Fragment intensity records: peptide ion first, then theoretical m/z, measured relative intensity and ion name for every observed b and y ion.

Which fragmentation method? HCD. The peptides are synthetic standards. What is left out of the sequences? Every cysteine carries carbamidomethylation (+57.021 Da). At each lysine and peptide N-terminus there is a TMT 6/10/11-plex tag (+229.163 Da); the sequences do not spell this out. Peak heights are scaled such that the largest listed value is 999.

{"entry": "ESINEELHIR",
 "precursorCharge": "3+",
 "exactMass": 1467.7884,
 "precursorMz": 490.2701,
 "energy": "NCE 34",
 "masses": [175.1190,213.1346,269.6766,288.2030,334.1979,359.2128,398.7192,425.2619,446.2448,455.7407,538.3460,559.3289,591.3036,667.3886,673.3718,796.4312,802.4144,910.4741,931.4570,1044.5410],
 "heights": [370,270,120,460,30,180,30,669,999,50,599,579,320,340,380,180,210,110,160,40],
 "annotation": ["y1","y3++","y4++","y2","y5++","b1","y6++","y3","b2","y7++","y4","b3","b8++","y5","b4","y6","b5","y7","b6","b7"]}

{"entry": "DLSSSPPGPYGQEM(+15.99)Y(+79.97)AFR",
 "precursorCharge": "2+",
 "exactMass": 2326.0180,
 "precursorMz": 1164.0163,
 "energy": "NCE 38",
 "masses": [175.1190,322.1874,345.1971,393.2245,458.2812,545.3132,632.3453,636.2542,679.2678,719.3773,756.3049,783.2896,804.8312,816.4301,848.3473,913.4828,970.5043,1067.5570,1097.4122,1230.6204,1287.6418,1357.5283,1414.5497,1608.6553],
 "heights": [300,90,949,100,470,579,609,100,10,999,30,30,70,70,30,30,120,10,30,40,20,20,50,20],
 "annotation": ["y1","y2","b1","y3","b2","b3","b4","y4","y10++","b5","y12++","y5","y13++","b6","y14++","b7","b8","b9","y8","b10","b11","y10","y11","y13"]}

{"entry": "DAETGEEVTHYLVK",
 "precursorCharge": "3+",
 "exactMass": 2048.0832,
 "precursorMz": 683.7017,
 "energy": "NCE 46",
 "masses": [345.1971,376.2757,416.2343,475.3441,545.2769,588.4282,646.3245,703.3460,751.4915,832.3886,888.5505,961.4312,1060.4996,1161.5472],
 "heights": [490,999,310,519,589,460,320,440,280,789,30,799,150,70],
 "annotation": ["b1","y1","b2","y2","b3","y3","b4","b5","y4","b6","y5","b7","b8","b9"]}

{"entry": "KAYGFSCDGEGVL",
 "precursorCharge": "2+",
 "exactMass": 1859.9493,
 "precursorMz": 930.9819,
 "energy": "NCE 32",
 "masses": [132.1019,231.1703,556.8289,587.4281,636.8442,658.4652,694.3577,722.8684,787.3897,815.9004,821.5286,865.4346,878.5500,1025.6184,1112.6505,1272.6812,1387.7080,1573.7721,1630.7936],
 "heights": [20,20,60,100,70,40,769,260,569,999,50,230,40,50,30,10,30,10,10],
 "annotation": ["y1","y2","b6++","b1","b7++","b2","b8++","b9++","b10++","b11++","b3","b12++","b4","b5","b6","b7","b8","b10","b11"]}

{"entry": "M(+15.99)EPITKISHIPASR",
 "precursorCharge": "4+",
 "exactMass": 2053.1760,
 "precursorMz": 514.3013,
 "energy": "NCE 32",
 "masses": [175.1190,215.6241,262.1510,272.1661,333.1881,340.6956,377.2056,384.2116,430.2408,504.6267,506.2482,516.9857,542.3214,543.3250,587.8489,603.3010,619.3826,644.3910,669.9064,680.3839,687.9070,716.3850,726.4484,756.4365,767.4158,812.9785],
 "heights": [60,120,10,10,40,20,10,10,999,150,100,10,40,100,170,40,30,110,70,70,330,30,10,200,50,30],
 "annotation": ["y1","y4++","y2","y5++","y3","y6++","b1","y7++","y4","b9+++","b2","y12+++","b10+++","y5","b6++","b3","y9++","b7++","y10++","y6","b8++","b4","y11++","b9++","y7","b10++"]}

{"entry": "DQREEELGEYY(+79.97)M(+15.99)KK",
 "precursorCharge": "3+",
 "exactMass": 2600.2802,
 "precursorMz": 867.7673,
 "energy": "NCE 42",
 "masses": [345.1971,367.2704,376.2757,379.7034,444.2246,473.2557,508.7459,565.2880,593.7987,629.3568,658.3200,733.5336,739.8517,887.4420,1016.4846,1129.5687,1315.6327],
 "heights": [979,280,999,60,190,150,350,90,150,160,390,170,120,210,290,140,150],
 "annotation": ["b1","y2++","y1","b4++","b5++","b2","b6++","b7++","b8++","b3","b9++","y2","b10++","b5","b6","b7","b9"]}